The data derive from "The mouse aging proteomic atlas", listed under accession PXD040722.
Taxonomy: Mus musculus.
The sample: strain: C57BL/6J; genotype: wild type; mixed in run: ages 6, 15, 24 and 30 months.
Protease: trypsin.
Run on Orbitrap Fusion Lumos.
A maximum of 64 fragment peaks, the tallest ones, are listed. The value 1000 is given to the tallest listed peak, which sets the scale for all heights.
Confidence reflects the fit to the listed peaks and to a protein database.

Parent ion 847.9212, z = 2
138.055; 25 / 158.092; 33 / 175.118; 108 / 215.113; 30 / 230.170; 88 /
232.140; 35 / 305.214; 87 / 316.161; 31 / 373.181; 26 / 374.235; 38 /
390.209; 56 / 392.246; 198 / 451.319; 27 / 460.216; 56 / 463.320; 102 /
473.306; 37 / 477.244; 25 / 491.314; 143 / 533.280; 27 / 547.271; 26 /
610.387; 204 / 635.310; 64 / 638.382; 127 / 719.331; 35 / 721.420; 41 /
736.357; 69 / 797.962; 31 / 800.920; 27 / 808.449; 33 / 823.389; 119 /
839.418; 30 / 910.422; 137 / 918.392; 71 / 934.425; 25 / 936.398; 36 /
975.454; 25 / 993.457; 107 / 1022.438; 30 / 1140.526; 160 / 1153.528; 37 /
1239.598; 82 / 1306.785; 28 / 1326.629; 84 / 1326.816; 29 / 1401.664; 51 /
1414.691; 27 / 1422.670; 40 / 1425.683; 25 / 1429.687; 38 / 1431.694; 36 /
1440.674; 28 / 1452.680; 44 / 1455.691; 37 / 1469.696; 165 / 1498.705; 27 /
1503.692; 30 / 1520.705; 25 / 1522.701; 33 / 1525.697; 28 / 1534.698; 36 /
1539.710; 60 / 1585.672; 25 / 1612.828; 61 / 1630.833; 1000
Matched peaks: {"y1 +R": 175.118, "y2 +G": 232.140, "y4 +GT": 390.209, "y5 +S": 477.244, "y7 +SA": 635.310, "y8 +T": 736.357, "y9 +S": 823.389, "y10 +S": 910.422, "b1 +(tmtpro)-S": 392.246, "b2 +V": 491.314, "b3 +F": 638.382, "y1-NH3": 158.092, "y2-NH3": 215.113, "y3-NH3": 316.161, "y4-NH3": 373.181, "y5-NH3": 460.216, "y8-NH3": 719.331, "y11-CH4SO": 993.457, "y12-CH4SO": 1140.526, "y13-CH4SO": 1239.598, "b2-H2O": 473.306, "b4-CH4SO": 721.420, "b5-CH4SO": 808.449, "a2": 463.320, "a3": 610.387, "cleaved tag": 305.214}
Interpretation: (tmtpro)-SVFM(ox)SSTSASGTGR, secure, 99%
Modified residues: a TMTpro tag on the N-terminus and oxidation on M4
Chemical formula: C63[13C]7H116N18[15N]2O26S
Theoretical neutral mass: 1693.8266 Da
Error: +0.7 ppm
Matched intensity: 46%
Backbone bonds with an ion: 11 of 13
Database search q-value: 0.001
Observed mass: 1693.828 Da